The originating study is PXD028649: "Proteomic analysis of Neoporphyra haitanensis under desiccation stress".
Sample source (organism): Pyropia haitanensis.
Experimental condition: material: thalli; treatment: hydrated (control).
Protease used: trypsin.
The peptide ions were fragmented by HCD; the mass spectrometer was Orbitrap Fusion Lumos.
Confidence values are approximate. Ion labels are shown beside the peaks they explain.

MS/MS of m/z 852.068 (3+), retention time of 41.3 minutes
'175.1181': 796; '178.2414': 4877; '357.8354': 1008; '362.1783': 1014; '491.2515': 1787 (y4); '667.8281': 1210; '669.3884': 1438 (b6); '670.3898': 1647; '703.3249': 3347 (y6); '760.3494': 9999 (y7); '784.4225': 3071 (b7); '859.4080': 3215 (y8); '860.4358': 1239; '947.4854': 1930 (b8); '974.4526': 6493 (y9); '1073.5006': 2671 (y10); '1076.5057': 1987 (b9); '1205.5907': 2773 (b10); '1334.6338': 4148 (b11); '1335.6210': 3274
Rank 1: KQVEAIDYEEEFVDVGPDSQEK
Reliability: 0.99
Formula: C111H168N26O43
Matched intensity: 74%
Bond coverage: 12 of 21
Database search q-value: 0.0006
From protein: Uncharacterized protein (I4F81_010066, A0ACC3CC76)
Location: 77-98
Precursor neutral mass: 2553.182 Da
Order not fixed by the main ion series: K1-I6, P17-D18, S19-K22